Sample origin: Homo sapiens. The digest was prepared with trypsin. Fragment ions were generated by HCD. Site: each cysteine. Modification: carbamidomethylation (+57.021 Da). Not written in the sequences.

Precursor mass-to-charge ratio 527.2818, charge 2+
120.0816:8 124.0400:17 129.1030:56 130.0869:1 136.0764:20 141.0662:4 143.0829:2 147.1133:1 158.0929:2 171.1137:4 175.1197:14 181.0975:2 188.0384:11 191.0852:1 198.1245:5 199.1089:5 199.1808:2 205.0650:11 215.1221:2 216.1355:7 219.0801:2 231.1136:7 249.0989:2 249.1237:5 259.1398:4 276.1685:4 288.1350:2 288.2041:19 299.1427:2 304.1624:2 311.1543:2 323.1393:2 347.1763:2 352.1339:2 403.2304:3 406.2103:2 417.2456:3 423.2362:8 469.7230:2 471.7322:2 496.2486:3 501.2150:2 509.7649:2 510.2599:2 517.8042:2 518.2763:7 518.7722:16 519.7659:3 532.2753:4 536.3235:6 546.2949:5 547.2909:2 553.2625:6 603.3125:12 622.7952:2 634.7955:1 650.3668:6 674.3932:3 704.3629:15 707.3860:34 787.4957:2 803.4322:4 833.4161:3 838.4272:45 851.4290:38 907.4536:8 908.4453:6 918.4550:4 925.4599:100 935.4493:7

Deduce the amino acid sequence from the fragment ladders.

The precursor sits at m/z 527.2818 with charge 2+, so the neutral mass is 1052.549 Da.

Beginning at water plus a proton (19.018), read the y ions from the C-terminus:
y1 175.1197: +156.1019 = R
y2 276.1685: +101.0488 = T
y3 423.2362: +147.0677 = F
y4 536.3235: +113.0873 = L/I
y5 650.3668: +114.0433 = N
y6 707.3860: +57.0192 = G
y7 838.4272: +131.0412 = M
y8 925.4599: +87.0327 = S
Beyond the last y ion, up to the whole peptide (MH+): 128.10 = K

With a proton (1.007) as the starting point, the b ladder from the N-terminus reads:
b2 216.1355: +215.1282 = a gap that fits K + S (order open)
b3 347.1763: +131.0408 = M

The matched peptide reads KSMGNLFTR and has a calculated mass of 1052.544 Da. The steps do not tell L from I, so the letters chosen there are not shown by the ladders.

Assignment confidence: 99%
Explained peaks: 120.0816 is imm. F | 158.0929 is y_1-17 | 175.1197 is y_1 | 191.0852 is internal SM-28 | 198.1245 is b_2-18 | 199.1089 is b_2-17 | 216.1355 is b_2 | 219.0801 is internal SM | 231.1136 is internal FT-18 | 249.1237 is internal FT | 259.1398 is y_2-17 | 276.1685 is y_2 | 347.1763 is b_3 | 406.2103 is y_3-17 | 423.2362 is y_3 | 501.2150 is b_5-17 | 518.2763 is p-18^2+ | 518.7722 is p-17^2+ | 536.3235 is y_4 | 650.3668 is y_5 | 707.3860 is y_6 | 838.4272 is y_7 | 907.4536 is y_8-18 | 925.4599 is y_8